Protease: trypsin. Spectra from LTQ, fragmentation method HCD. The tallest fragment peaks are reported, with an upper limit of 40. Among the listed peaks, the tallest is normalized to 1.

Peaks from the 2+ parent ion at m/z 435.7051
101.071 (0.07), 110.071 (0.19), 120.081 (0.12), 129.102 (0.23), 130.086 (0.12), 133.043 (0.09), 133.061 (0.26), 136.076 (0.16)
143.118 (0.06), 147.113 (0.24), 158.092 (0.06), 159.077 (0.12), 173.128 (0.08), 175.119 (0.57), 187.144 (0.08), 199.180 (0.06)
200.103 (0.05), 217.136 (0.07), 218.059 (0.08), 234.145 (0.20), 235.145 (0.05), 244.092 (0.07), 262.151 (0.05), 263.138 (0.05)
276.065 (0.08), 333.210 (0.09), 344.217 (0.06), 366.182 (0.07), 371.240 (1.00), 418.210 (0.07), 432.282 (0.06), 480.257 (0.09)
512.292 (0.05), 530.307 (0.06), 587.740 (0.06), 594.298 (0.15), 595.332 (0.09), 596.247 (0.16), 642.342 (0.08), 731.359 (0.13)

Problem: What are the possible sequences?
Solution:
1. DC[Carbamidomethyl]YVVSK (firm)

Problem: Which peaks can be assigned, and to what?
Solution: y1 (147.113); y2 (234.145); y3 (333.210); y4 (432.282); b2 (276.065); y1-H2O (129.102); y1-NH3 (130.086); imm(C(cam)) (133.043); imm(Y) (136.076)

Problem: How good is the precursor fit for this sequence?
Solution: Calculated m/z: 435.7049; error: +0.4 ppm.

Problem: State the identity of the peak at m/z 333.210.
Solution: You are looking at y3 at m/z 333.210, which corresponds to the last 3 residues (VSK), charge 1+.